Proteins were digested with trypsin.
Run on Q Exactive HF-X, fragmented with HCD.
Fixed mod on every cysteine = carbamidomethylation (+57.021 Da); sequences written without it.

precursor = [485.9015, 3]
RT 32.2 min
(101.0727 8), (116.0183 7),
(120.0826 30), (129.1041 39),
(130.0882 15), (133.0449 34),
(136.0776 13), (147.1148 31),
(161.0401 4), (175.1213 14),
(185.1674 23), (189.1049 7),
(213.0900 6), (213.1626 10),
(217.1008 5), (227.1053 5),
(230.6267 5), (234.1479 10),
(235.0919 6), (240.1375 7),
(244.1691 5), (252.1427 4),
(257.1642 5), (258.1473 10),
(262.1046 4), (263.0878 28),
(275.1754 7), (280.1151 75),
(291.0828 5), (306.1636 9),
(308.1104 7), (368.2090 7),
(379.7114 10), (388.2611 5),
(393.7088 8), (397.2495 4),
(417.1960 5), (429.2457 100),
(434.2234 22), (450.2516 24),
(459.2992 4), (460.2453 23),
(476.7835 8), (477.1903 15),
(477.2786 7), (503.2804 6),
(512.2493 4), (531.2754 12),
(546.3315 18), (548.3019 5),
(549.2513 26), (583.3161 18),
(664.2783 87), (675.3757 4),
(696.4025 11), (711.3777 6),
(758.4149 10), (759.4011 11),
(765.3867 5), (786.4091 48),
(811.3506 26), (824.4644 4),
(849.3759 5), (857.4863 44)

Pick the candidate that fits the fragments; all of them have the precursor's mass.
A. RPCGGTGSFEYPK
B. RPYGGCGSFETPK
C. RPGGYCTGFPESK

Option: C; peptide: RPGGYCTGFPESK.

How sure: 0.99
Annotation: y1 (147.11) | y2 (234.15) | y4 (460.25) | y4^2+ (230.63) | y7 (765.39) | b4 (368.21) | b5 (531.28) | b8 (849.38) | y1-18 (129.10) | y1-17 (130.09) | a5 (503.28) | imm(F) (120.08) | imm(C(cam)) (133.04) | imm(Y) (136.08)